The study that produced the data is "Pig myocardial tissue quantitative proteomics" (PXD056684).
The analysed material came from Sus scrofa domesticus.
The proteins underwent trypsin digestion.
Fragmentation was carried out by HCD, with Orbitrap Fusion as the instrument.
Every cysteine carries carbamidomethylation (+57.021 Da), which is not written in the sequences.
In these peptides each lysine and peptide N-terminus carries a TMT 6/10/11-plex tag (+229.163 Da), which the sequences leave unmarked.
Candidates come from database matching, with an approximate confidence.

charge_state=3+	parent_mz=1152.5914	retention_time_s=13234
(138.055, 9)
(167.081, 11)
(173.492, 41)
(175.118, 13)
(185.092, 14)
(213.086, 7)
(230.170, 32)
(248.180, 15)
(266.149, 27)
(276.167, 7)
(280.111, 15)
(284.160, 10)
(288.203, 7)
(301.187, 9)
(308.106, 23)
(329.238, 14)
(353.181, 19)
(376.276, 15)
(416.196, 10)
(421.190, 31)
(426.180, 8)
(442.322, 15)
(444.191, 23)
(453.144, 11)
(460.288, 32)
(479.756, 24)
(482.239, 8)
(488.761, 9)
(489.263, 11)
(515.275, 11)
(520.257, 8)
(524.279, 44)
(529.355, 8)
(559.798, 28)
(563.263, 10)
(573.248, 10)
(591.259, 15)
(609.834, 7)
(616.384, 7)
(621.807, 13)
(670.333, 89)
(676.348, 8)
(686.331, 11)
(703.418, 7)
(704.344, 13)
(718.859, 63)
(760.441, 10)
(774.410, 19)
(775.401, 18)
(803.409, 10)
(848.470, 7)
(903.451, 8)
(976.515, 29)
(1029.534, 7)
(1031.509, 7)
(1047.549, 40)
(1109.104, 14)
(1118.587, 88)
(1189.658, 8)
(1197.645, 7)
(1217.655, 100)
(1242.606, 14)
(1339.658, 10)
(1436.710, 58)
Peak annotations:
* 175.118 = y1
* 276.167 = y2
* 460.288 = y4
* 774.410 = y7
* 903.451 = y8
* 1031.509 = y9
* 1242.606 = y11
* 621.807 = y11(2+)
* 1339.658 = y12
* 670.333 = y12(2+)
* 1436.710 = y13
* 718.859 = y13(2+)
* 329.238 = b1
* 442.322 = b2
* 529.355 = b3
* 616.384 = b4
* 703.418 = b5
* 760.441 = b6
* 976.515 = b8
* 1047.549 = b9
* 1118.587 = b10
* 1217.655 = b11
* 1029.534 = b9-H2O
* 1189.658 = a11
* 167.081 = int(PS-H2O)
* 185.092 = int(PS)
* 266.149 = int(VPS-H2O)
* 280.111 = int(CF-CO)
* 284.160 = int(VPS)
* 308.106 = int(CF)
* 421.190 = int(CFL)
* 444.191 = int(PSVC)
* 520.257 = int(VCFL)
* 591.259 = int(PSVCF)
* 704.344 = int(PSVCFL)
* 230.170 = cleaved tag
Best match: VLSSSGSEAAVPSVCFLVPPPNQEAQDAITR - 0.99
Elemental formula: C147[13C]4H244N39[15N]O50S
Theoretical neutral mass: 3454.7605 Da
Mass error: -2.4 ppm
Explained intensity: 70%
Backbone bonds with an ion: 19 of 30
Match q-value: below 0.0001
Precursor neutral mass: 3454.752 Da
Residues whose order the peaks leave open: S7-E8, P12-V18, P21-N22, A25-D27, A28-I29